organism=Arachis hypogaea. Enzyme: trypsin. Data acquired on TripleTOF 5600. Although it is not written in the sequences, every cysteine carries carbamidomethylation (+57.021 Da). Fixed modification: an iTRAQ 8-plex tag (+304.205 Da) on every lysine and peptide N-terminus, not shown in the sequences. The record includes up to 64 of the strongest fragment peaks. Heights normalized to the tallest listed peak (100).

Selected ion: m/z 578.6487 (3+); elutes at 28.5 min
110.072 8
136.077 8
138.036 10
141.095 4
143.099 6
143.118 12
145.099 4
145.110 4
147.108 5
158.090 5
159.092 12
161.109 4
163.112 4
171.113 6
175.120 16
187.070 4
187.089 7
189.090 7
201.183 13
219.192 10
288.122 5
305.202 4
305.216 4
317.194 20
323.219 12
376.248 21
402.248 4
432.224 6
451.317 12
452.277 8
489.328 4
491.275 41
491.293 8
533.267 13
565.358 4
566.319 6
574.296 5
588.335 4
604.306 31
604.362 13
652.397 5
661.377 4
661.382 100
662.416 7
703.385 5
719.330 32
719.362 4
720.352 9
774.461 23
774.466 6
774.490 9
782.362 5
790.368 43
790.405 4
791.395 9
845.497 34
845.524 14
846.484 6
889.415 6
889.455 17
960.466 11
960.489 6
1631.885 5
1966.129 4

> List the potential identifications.
ADIGIAVADATDAAR
Posterior probability: 99%

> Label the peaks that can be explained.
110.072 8 unknown
136.077 8 unknown
138.036 10 unknown
141.095 4 unknown
143.099 6 unknown
143.118 12 internal IG-CO
145.099 4 unknown
145.110 4 unknown
147.108 5 unknown
158.090 5 y1-NH3
159.092 12 unknown
161.109 4 unknown
163.112 4 unknown
171.113 6 internal IG
175.120 16 y1
187.070 4 internal AD
187.089 7 unknown
189.090 7 unknown
201.183 13 unknown
219.192 10 unknown
288.122 5 unknown
305.202 4 unknown
305.216 4 unknown
317.194 20 y3
323.219 12 unknown
376.248 21 b1
402.248 4 unknown
432.224 6 y4
451.317 12 unknown
452.277 8 unknown
489.328 4 unknown
491.275 41 b2
491.293 8 unknown
533.267 13 y5
565.358 4 unknown
566.319 6 unknown
574.296 5 unknown
588.335 4 unknown
604.306 31 y6
604.362 13 b3
652.397 5 unknown
661.377 4 unknown
661.382 100 b4
662.416 7 unknown
703.385 5 unknown
719.330 32 y7
719.362 4 unknown
720.352 9 unknown
774.461 23 unknown
774.466 6 b5
774.490 9 unknown
782.362 5 unknown
790.368 43 y8
790.405 4 unknown
791.395 9 unknown
845.497 34 b6
845.524 14 unknown
846.484 6 unknown
889.415 6 unknown
889.455 17 unknown
960.466 11 y10
960.489 6 unknown
1631.885 5 unknown
1966.129 4 unknown

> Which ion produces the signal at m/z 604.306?
It is y6 at m/z 604.306: the last 6 residues (ATDAAR), charge 1+.